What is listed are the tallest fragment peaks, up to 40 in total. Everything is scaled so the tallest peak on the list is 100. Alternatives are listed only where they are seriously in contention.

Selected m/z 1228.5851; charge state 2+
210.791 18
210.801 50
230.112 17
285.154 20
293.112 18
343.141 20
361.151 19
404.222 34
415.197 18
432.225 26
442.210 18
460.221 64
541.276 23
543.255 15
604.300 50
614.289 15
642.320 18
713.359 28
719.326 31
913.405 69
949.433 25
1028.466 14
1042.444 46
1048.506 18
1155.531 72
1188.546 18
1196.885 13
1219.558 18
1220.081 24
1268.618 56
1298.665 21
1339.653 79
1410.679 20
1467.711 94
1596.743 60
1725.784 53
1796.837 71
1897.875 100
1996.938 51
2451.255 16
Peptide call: AGTMVVTAEEGAALLEGHDAEAGTR
Confidence: almost certain
Alternative assignments: none in contention
Modified residues: none
Calculated monoisotopic mass: 2455.1649 Da
Bond coverage: 17 of 24
Protein: HIV Tat-specific factor 1-like (LOC116301984, A0A6P8IJX9)
Order not fixed by the main ion series: A1-T3, G17-H18, A20-E21, A22-R25
Fragment annotation: y19 = 1897.875, y15 = 1467.711, y13 = 1339.653, y11 = 1155.531, y18 = 1796.837, y9 = 913.405, b5 = 460.221, y16 = 1596.743, y12 = 1268.618, y17 = 1725.784, y20 = 1996.938, y6 = 604.300, y10 = 1042.444, y4 = 404.222, y7 = 719.326, b8-H2O = 713.359, a5 = 432.225, y19^2 = 949.433, precursor-NH3^2 = 1220.081, b6-H2O = 541.276, b4-H2O = 343.141, y14 = 1410.679, b4 = 361.151, precursor-H2O^2 = 1219.558, b7-H2O = 642.320, b5-H2O = 442.210, y21^2 = 1048.506, b13 = 1188.546, b3 = 230.112, b11-H2O = 1028.466

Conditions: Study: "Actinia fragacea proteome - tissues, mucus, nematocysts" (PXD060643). The material is from Actinia fragacea. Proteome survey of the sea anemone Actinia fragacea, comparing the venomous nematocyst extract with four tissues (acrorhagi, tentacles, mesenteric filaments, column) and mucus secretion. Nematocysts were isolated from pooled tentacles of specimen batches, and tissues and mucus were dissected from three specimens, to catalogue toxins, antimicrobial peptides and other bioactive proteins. Conditions of this sample: extract: SDT buffer protein extract, trypsin digest. Proteins were proteolysed with trypsin. Source instrument: Q Exactive HF.